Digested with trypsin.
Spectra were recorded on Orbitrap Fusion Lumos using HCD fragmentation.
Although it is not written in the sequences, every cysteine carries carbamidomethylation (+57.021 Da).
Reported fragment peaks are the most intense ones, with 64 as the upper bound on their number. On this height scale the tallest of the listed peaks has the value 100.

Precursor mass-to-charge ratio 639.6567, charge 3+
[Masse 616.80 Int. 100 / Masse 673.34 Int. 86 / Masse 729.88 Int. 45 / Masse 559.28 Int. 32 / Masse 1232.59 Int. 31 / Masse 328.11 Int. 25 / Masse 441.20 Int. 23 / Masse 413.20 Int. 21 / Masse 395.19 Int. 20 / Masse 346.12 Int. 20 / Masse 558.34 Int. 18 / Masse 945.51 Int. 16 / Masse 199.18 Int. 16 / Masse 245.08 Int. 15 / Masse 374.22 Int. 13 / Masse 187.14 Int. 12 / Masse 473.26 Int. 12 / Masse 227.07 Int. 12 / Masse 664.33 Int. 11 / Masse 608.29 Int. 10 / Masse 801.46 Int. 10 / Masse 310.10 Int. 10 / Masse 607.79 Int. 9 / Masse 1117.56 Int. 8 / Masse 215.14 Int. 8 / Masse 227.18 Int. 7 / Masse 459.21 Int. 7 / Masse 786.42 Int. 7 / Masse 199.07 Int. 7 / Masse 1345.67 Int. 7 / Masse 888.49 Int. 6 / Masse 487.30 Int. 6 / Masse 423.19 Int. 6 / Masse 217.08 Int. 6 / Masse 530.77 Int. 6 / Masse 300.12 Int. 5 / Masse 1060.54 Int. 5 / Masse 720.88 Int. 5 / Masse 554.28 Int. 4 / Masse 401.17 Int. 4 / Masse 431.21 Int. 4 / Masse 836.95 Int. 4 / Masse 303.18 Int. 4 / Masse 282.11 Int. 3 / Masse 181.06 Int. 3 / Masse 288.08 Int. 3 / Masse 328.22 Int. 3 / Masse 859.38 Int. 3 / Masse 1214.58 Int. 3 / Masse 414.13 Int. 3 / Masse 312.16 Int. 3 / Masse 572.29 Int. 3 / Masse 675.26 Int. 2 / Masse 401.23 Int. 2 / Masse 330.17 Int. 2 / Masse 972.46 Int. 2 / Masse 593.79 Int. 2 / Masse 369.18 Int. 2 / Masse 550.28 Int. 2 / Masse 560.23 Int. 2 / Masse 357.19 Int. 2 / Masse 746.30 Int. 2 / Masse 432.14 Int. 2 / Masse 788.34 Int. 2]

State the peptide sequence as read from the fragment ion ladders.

The neutral mass calculated from the precursor m/z 639.6567 and charge 3+ is 1915.948 Da.

y ladder, starting at 19.018 for water plus a proton, read from the C-terminus:
y2 303.18: +284.16 = a gap consistent with Q + R
y3 374.22: +71.04 = A
y4 487.30: +113.08 = L/I
y5 558.34: +71.04 = A
y7 801.46: +243.12 = a gap consistent with D + K, or G + W, or R + S
y8 888.49: +87.03 = S
y9 945.51: +57.02 = G
y10 1060.54: +115.03 = D
y11 1117.56: +57.02 = G
y12 1232.59: +115.03 = a gap consistent with D
y13 1345.67: +113.08 = L/I
Final y -> MH+: 571.29 = an unread stretch

b-ion ladder, read starting at the N-terminus, from a single proton (1.007):
b2 245.08: +244.07 = a gap consistent with D + E, or M(+15.99) + P
b3 346.12: +101.04 = T
b4 459.21: +113.09 = L/I
b5 572.29: +113.08 = L/I

So far the sequence reads <gap 244.07>TLLL<gap 115.03>GDGS<gap 243.12>ALA<gap 284.16>, with masses in place of the unread parts. Read L as L or I.

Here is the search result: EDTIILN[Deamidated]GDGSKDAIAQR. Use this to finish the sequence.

244.07: ED, 244.070 by calculation
115.03: N[Deamidated], 115.027 by calculation
243.12: KD, 243.122 by calculation
284.16: QR, 284.160 by calculation
The peptide's calculated mass is 1915.949 Da.

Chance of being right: 99%
Peak labels:
ion	m/z
internal-TI-CO	187.14
internal-II-CO	199.18
internal-TI	215.14
a2	217.08
b2-H2O	227.07
internal-II	227.18
b2	245.08
internal-N[Deamidated]GD	288.08
y2	303.18
internal-DTI-H2O	312.16
b3-H2O	328.11
internal-TII	328.22
internal-DTI	330.17
b3	346.12
y3-NH3	357.19
y3	374.22
internal-LN[Deamidated]GD	401.17
y7^2	401.23
a4	431.21
b4-H2O	441.20
b4	459.21
y9^2	473.26
y4	487.30
y10^2	530.77
y11-H2O^2	550.28
b5-H2O	554.28
y5	558.34
y11^2	559.28
b5	572.29
y12-H2O^2	607.79
y12-NH3^2	608.29
y12^2	616.80
y13-H2O^2	664.33
y13^2	673.34
y14-H2O^2	720.88
y14^2	729.88
y15^2	786.42
y7	801.46
y16^2	836.95
y8	888.49
y9	945.51
y10	1060.54
y11	1117.56
y12-H2O	1214.58
y12	1232.59
y13	1345.67